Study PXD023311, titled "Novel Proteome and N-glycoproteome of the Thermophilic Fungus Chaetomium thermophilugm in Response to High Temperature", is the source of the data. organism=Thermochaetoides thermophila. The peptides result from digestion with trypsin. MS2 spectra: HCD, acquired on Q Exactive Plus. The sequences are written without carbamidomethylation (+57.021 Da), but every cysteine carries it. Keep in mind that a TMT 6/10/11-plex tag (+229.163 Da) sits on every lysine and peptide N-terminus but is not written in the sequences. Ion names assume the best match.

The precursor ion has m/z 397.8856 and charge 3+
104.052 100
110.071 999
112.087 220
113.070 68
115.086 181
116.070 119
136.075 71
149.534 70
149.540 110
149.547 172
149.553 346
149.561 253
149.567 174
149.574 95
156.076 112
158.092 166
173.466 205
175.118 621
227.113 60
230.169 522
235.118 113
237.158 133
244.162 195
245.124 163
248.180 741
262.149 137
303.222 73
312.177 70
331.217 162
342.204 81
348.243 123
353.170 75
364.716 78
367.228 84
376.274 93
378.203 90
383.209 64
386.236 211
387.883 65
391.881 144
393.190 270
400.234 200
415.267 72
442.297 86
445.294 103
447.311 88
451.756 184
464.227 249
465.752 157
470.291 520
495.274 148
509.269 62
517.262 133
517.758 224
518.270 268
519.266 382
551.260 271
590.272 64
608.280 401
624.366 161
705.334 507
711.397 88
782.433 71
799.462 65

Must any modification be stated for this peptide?
No modification to report.

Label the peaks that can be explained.
y1 at 175.118, y2 at 262.149, y3 at 393.190, y4 at 464.227, y5 at 551.260, y6 at 608.280, y7 at 705.334, y7++ at 353.170, b1 at 331.217, b2++ at 244.162, b5++ at 364.716, b6 at 799.462, b6++ at 400.234, b7++ at 465.752, b8++ at 509.269, y1-NH3 at 158.092, y2-NH3 at 245.124, y6-H2O at 590.272, b2-NH3 at 470.291, b4-NH3 at 624.366, b5-NH3 at 711.397, b6-NH3 at 782.433, a1 at 303.222, parent-H2O+++ at 391.881, imm M at 104.052, imm R-NH3 at 112.087, intact tag at 230.169

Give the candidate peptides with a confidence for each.
TRPGSAMSR
Conf.: confident

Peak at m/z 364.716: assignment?
The peak at m/z 364.716 is the ion b5++, which here means the first 5 residues (TRPGS), charge 2+.

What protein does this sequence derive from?
TOG domain-containing protein (CTHT_0033610, G0S5U1, Chaetomium thermophilum), residues 564 to 572.

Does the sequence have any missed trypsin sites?
None present.

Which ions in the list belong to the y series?
y1, y2, y3, y4, y5, y6 and y7.